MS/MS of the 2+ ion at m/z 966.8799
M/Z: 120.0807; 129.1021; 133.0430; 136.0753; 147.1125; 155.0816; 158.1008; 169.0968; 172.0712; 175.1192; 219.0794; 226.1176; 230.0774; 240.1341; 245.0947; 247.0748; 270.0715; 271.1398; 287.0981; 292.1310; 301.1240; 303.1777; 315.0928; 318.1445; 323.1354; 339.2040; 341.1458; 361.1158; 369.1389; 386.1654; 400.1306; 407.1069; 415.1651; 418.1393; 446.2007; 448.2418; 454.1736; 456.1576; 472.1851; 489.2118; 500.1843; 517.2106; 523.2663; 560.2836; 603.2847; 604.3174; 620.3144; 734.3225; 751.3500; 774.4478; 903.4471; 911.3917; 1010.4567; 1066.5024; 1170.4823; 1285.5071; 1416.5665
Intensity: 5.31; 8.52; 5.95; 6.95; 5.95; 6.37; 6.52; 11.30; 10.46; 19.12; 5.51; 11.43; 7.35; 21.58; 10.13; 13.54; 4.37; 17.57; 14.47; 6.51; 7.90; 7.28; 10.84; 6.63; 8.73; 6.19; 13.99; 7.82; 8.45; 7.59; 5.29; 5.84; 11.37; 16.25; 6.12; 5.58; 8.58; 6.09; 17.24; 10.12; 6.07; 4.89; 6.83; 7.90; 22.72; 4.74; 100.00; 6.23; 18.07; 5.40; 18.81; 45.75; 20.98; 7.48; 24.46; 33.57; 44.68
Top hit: MDNGVMDC(cam)VC(cam)MPGYQR (99%)
Mods: carbamidomethylation on C8 and carbamidomethylation on C10
Precursor mass error: -0.2 ppm
Intensity explained: 69%
Protein match: Mucin-13 (Muc13, P19467)
Location: 444-459
Stretches of unproven order: M1-D2, G13-Y14
Assignments: imm. C(cam) (133.0430), imm. Y (136.0753), int. PG (155.0816), int. NG (172.0712), y1 (175.1192), a2 (219.0794), int. DN (230.0774), b2 (247.0748), int. NGV (271.1398), int. DNG (287.0981), int. YQ (292.1310), y2 (303.1777), int. PGY (318.1445), b3 (361.1158), int. DNGV (386.1654), b4-H2O (400.1306), int. MDC(cam) (407.1069), b4 (418.1393), int. PGYQ (446.2007), a5 (489.2118), b5-NH3 (500.1843), b5 (517.2106), y4 (523.2663), y5-NH3 (603.2847), y5 (620.3144), y6-NH3 (734.3225), y6 (751.3500), y7 (911.3917), y8 (1010.4567), y9 (1170.4823), y10 (1285.5071), y11 (1416.5665)

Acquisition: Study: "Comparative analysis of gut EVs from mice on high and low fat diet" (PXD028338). The sample analysed here came from Mus musculus. Conditions of this sample: material: small intestine-derived extracellular vesicles; treatment: high-fat diet; extract: ultracentrifugation and sucrose cushion EV pellet. The protease here was trypsin. Source instrument: Q Exactive HF.